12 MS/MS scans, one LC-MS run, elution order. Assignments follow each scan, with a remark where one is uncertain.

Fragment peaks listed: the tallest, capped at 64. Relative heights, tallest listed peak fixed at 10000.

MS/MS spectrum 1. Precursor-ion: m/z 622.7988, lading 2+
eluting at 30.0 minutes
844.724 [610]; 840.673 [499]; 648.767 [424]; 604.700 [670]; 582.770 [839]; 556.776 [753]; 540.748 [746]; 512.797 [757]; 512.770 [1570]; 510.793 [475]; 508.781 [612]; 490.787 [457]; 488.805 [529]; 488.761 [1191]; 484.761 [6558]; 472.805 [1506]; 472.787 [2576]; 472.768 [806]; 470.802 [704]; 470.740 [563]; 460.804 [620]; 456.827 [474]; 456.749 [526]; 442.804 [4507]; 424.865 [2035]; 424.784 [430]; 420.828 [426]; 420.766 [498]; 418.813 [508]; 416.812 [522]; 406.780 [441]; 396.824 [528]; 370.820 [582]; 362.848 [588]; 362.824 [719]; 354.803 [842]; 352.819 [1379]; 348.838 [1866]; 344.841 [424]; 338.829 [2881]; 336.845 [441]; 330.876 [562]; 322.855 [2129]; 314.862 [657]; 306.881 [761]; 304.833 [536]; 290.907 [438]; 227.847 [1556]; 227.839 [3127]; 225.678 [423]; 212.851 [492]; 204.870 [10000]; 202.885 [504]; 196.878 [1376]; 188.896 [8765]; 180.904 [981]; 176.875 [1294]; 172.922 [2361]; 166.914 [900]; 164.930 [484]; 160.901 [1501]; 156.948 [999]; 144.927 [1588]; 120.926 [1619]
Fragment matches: nothing assigned
Rank 1: unassigned
Measured neutral mass: 1243.583 Da

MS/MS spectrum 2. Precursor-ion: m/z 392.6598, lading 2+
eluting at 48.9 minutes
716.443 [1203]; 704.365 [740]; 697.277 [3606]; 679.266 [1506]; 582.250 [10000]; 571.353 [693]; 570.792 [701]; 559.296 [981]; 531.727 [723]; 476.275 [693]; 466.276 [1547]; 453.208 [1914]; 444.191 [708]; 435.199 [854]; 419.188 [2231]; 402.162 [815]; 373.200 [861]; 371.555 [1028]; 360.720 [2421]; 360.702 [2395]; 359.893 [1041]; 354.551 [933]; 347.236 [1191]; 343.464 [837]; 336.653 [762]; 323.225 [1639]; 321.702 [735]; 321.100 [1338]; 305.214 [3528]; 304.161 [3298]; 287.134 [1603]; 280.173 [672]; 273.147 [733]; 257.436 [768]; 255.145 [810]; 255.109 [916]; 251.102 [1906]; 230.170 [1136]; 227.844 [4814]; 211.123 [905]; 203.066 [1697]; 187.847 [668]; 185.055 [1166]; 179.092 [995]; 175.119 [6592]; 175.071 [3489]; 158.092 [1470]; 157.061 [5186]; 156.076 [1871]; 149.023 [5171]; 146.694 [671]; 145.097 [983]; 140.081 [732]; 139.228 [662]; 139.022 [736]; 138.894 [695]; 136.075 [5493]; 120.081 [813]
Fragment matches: nothing assigned
Rank 1: unknown
Measured neutral mass: 783.305 Da

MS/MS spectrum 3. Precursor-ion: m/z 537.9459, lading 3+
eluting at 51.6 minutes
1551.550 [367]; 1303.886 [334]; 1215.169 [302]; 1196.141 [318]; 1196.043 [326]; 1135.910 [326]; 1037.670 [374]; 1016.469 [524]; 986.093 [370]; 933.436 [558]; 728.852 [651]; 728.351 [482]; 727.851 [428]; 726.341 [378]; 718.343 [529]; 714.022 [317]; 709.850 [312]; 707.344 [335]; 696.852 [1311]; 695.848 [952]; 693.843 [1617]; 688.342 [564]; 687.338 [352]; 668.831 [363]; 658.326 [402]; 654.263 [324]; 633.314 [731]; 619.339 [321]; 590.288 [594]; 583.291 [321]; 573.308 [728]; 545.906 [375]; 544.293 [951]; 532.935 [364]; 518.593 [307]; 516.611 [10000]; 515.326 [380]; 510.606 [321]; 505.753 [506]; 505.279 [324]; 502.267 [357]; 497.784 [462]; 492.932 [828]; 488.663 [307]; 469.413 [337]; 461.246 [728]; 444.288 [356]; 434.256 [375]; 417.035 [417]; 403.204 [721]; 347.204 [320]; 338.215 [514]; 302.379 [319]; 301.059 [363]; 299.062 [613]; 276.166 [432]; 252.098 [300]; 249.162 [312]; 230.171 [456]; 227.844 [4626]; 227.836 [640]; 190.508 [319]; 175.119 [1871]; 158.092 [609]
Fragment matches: {"175.12": "y1 +R", "276.17": "y2 +T", "347.20": "y3 +A", "461.25": "y4 +N", "590.29": "y5 +E", "718.34": "y6 +Q", "933.44": "y8 +NT", "633.31": "b8++", "668.83": "b9++ +A", "158.09": "y1-NH3", "1016.47": "y9-CH4SO", "515.33": "b2-NH3", "516.61": "prec-CH4SO+++"}
Rank 1: (tmtpro)-RAM(ox)NTQENATR
Posterior probability: 0.90
Could also be: none in contention
Measured neutral mass: 1610.816 Da

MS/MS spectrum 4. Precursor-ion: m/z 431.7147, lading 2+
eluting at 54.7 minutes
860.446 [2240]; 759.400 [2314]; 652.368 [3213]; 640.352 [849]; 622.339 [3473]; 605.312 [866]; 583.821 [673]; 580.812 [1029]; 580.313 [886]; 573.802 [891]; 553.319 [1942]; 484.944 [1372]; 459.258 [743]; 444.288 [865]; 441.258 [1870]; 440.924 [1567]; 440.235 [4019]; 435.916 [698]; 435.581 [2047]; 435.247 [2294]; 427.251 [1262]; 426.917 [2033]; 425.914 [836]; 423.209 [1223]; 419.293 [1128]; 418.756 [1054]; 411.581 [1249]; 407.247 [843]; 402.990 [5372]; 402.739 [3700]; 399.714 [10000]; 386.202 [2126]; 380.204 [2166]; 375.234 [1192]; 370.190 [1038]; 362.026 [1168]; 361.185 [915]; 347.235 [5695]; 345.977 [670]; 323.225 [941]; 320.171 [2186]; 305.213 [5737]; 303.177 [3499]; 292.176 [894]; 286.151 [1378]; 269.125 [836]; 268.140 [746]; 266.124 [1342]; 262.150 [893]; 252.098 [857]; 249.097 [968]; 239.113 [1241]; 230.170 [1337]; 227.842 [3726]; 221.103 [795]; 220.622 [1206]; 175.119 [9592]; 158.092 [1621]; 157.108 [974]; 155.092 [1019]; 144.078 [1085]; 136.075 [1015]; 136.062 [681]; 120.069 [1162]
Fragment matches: nothing assigned
Rank 1: not identified
Measured neutral mass: 861.415 Da

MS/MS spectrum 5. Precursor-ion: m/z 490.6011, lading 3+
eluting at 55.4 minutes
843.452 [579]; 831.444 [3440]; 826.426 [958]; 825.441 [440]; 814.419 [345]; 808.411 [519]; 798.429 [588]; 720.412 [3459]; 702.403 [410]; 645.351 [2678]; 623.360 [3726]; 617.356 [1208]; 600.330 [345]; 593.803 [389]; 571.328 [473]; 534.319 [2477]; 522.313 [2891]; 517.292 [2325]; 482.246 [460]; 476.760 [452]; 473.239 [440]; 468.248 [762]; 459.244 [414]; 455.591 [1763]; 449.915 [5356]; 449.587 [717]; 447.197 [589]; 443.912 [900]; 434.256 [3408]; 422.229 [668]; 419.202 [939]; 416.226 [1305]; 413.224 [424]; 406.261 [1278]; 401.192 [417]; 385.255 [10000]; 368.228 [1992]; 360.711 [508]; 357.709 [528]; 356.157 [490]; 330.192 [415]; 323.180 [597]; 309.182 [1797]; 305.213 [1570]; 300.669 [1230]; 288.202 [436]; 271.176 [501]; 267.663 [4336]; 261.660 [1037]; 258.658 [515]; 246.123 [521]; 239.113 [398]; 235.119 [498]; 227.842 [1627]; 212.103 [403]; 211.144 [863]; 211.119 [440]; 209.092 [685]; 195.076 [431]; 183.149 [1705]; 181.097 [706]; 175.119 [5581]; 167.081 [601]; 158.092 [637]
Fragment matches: nothing assigned
Rank 1: unassigned
Measured neutral mass: 1468.781 Da

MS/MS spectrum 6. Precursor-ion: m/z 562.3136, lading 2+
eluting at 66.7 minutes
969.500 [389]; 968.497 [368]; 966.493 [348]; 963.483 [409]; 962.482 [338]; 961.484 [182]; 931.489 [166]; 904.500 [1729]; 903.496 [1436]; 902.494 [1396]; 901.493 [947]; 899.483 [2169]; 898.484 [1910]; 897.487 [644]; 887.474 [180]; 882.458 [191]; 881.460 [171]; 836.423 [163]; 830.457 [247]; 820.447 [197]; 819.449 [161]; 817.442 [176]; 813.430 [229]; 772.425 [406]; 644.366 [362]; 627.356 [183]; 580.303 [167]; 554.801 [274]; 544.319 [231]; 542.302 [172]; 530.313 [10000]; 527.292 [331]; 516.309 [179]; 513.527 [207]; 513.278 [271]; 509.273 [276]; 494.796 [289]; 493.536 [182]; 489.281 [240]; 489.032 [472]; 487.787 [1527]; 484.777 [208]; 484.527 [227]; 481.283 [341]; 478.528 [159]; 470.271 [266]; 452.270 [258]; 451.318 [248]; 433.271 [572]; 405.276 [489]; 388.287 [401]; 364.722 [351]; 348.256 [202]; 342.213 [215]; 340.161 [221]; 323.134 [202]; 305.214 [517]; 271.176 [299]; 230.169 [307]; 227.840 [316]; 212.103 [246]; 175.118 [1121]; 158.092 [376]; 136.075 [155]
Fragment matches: nothing assigned
Rank 1: unidentified
Measured neutral mass: 1122.613 Da

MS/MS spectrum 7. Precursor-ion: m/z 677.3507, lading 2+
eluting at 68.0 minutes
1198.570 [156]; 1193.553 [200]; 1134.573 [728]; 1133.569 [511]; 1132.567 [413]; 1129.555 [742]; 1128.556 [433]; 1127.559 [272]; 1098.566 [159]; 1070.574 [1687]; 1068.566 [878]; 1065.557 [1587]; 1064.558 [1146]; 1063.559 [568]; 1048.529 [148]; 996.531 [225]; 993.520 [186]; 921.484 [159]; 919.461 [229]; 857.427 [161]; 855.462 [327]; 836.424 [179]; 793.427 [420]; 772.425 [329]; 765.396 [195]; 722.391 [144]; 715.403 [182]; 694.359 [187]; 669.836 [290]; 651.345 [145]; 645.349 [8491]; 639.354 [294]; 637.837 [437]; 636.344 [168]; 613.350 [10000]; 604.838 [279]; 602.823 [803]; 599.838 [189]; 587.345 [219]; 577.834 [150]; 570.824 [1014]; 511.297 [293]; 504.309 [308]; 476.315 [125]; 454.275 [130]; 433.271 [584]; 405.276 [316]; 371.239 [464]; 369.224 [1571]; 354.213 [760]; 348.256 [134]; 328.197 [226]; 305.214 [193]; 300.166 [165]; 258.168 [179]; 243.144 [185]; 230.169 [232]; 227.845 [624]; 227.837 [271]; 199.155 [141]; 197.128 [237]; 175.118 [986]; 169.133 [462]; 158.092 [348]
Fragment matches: {"175.12": "y1 +R", "371.24": "y3 +PV", "433.27": "b1 +(tmtpro)-Q", "504.31": "b2 +A", "651.35": "b3 +M(ox)", "836.42": "b5 +QG", "158.09": "y1-NH3", "354.21": "y3-NH3", "454.28": "y4-CH4SO", "511.30": "y5-CH4SO", "639.35": "y6-CH4SO", "857.43": "y8-CH4SO", "587.35": "b3-CH4SO", "715.40": "b4-CH4SO", "772.43": "b5-CH4SO", "919.46": "b6-CH4SO", "405.28": "a1", "476.32": "a2", "645.35": "prec-CH4SO++", "305.21": "intact tag"}
Rank 1: (tmtpro)-QAM(ox)QGM(ox)PVR
Posterior probability: 0.75
Could also be: another sequence or form (0.25)
Measured neutral mass: 1352.687 Da

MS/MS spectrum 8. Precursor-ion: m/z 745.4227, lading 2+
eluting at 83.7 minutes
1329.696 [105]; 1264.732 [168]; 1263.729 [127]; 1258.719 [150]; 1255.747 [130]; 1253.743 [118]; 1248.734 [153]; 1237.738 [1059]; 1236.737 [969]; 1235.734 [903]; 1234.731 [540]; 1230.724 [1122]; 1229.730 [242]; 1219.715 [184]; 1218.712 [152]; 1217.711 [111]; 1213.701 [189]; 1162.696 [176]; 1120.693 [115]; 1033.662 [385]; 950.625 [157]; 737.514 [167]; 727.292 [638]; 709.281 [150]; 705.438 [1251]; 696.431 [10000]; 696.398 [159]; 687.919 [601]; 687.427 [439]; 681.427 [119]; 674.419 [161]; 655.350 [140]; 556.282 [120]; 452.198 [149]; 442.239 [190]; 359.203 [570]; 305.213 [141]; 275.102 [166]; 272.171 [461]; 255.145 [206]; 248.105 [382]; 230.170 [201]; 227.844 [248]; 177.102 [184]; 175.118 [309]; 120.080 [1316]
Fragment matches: {"175.12": "y1 +R", "272.17": "y2 +P", "359.20": "y3 +S", "737.51": "b1 +(tmtpro)-K(tmtpro)", "950.63": "b3 +VN", "255.15": "y2-NH3", "442.24": "y4-H3PO4", "556.28": "y5-H3PO4", "655.35": "y6-H3PO4", "1033.66": "b4-H3PO4", "1120.69": "b5-H3PO4", "696.43": "prec-H3PO4++", "305.21": "intact tag"}
Rank 1: (tmtpro)-K(tmtpro)VNT(ph)SPR
Posterior probability: 0.85
Could also be: (tmtpro)-K(tmtpro)VNTS(ph)PR (0.05)
Positional isomers that this scan does not fully resolve.
Measured neutral mass: 1488.831 Da

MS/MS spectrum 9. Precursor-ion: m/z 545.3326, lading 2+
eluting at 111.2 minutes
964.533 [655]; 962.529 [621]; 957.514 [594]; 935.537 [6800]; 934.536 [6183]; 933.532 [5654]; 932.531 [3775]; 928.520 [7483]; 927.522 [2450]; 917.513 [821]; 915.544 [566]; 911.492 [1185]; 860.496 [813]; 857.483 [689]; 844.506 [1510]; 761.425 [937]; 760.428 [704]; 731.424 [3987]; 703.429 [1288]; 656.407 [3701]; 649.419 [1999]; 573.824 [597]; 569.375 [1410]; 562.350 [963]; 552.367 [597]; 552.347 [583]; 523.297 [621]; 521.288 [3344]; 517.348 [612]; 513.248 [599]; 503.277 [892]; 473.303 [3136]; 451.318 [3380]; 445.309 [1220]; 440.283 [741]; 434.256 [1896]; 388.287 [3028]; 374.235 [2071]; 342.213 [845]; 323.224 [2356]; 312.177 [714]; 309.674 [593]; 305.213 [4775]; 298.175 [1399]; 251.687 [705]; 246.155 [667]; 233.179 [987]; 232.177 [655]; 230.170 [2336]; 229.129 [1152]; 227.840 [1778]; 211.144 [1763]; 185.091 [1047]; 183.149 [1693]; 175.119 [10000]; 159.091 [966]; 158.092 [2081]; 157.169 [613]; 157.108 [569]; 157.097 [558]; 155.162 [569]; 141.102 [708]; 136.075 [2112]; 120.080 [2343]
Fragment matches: {"175.12": "y1 +R", "246.16": "y2 +A", "569.38": "y5 +PLL", "656.41": "y6 +S", "434.26": "b1 +(tmtpro)-E", "521.29": "b2 +S", "731.42": "b4 +PL", "844.51": "b5 +L", "915.54": "b6 +A", "157.11": "y1-H2O", "158.09": "y1-NH3", "229.13": "y2-NH3", "342.21": "y3-NH3", "552.35": "y5-NH3", "503.28": "b2-H2O", "703.43": "a4", "298.18": "int. SPL", "305.21": "intact tag"}
Rank 1: (tmtpro)-ESPLLAR
Posterior probability: 0.65
Could also be: another sequence or form (0.35)
Measured neutral mass: 1088.651 Da

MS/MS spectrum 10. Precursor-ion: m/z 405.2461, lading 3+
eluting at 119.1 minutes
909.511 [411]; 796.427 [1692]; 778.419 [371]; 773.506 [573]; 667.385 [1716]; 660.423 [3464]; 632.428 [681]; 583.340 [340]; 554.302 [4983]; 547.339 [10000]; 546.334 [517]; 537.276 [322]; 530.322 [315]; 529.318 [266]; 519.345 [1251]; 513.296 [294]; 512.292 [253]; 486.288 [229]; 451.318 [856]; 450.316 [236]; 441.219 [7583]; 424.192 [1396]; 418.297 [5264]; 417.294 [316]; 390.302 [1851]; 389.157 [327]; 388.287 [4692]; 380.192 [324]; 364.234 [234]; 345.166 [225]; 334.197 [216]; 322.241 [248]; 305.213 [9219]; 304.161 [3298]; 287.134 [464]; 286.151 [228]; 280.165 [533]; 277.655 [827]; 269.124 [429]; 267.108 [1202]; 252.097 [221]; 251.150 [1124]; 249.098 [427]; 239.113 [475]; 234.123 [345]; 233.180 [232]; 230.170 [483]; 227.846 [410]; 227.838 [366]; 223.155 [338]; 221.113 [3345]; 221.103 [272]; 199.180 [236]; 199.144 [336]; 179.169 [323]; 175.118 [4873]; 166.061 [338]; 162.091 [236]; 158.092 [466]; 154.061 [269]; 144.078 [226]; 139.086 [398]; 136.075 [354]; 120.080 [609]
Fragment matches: {"175.12": "y1 +R", "304.16": "y2 +E", "441.22": "y3 +H", "221.11": "y3++", "554.30": "y4 +L", "277.66": "y4++", "667.39": "y5 +L", "334.20": "y5++", "796.43": "y6 +E", "418.30": "b1 +(tmtpro)-L", "547.34": "b2 +E", "660.42": "b3 +L", "773.51": "b4 +L", "158.09": "y1-NH3", "286.15": "y2-H2O", "287.13": "y2-NH3", "424.19": "y3-NH3", "537.28": "y4-NH3", "778.42": "y6-H2O", "390.30": "a1", "519.35": "a2", "632.43": "a3", "223.16": "int. LH-CO", "239.11": "int. HE-CO", "249.10": "int. HE-H2O", "251.15": "int. LH", "267.11": "int. HE", "364.23": "int. LLH", "380.19": "int. LHE", "305.21": "intact tag"}
Rank 1: (tmtpro)-LELLHER
Posterior probability: 0.95
Could also be: none in contention
Measured neutral mass: 1212.716 Da

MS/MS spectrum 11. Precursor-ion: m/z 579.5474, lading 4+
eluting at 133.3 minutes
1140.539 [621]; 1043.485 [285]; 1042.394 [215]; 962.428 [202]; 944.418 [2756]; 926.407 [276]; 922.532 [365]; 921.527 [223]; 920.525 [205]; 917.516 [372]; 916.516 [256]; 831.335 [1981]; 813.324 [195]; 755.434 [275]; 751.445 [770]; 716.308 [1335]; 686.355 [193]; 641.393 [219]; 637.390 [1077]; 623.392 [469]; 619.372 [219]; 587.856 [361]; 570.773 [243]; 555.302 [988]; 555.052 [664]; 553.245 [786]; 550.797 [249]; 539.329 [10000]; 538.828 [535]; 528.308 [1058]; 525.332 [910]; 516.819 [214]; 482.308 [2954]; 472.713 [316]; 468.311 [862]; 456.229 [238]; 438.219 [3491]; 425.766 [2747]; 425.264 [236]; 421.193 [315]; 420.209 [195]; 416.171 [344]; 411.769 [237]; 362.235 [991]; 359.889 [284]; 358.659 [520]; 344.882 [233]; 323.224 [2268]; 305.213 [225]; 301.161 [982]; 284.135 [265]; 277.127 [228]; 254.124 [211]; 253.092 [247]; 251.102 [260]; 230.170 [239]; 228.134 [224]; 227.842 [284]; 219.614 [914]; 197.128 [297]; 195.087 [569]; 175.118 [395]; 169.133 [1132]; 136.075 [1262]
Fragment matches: nothing assigned
Rank 1: unassigned
Measured neutral mass: 2314.160 Da

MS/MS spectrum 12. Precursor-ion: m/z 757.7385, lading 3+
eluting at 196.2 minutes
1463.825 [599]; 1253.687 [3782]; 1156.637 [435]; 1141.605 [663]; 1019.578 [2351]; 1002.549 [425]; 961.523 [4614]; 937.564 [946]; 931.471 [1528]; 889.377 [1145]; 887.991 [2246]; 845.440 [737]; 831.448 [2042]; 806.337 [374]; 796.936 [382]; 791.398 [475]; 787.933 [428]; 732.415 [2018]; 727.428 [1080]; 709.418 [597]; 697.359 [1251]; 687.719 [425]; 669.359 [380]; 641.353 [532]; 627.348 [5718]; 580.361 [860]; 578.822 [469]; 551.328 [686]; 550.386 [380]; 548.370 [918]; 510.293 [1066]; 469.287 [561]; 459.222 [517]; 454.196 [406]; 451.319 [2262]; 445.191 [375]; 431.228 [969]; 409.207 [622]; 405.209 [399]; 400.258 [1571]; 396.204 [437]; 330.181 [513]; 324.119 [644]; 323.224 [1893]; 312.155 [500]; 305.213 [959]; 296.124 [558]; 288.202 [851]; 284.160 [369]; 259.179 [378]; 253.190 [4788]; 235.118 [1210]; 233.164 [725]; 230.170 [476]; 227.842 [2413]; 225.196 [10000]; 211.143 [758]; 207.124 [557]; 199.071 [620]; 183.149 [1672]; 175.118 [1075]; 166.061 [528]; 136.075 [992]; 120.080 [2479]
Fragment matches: {"451.32": "y1 +K(tmtpro)", "580.36": "y2 +E", "727.43": "y3 +F", "937.56": "y5 +PL", "469.29": "y5++", "806.34": "b4", "709.42": "y3-H2O", "889.38": "b5-H2O", "120.08": "immonium F", "136.08": "immonium Y", "305.21": "intact tag"}
Rank 1: (tmtpro)-GSY(ph)NTVLSQPLFEK(tmtpro)
Posterior probability: 0.40
Could also be: another sequence or form (0.60)
Measured neutral mass: 2270.194 Da

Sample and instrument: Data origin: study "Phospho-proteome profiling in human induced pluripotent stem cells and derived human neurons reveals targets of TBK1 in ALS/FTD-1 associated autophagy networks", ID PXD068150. The origin of the sample is Homo sapiens. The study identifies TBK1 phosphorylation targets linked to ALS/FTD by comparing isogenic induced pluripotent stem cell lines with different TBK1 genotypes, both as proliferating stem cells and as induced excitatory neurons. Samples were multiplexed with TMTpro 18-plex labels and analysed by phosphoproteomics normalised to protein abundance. Proteolysis was carried out with trypsin. The peptide ions were fragmented by HCD.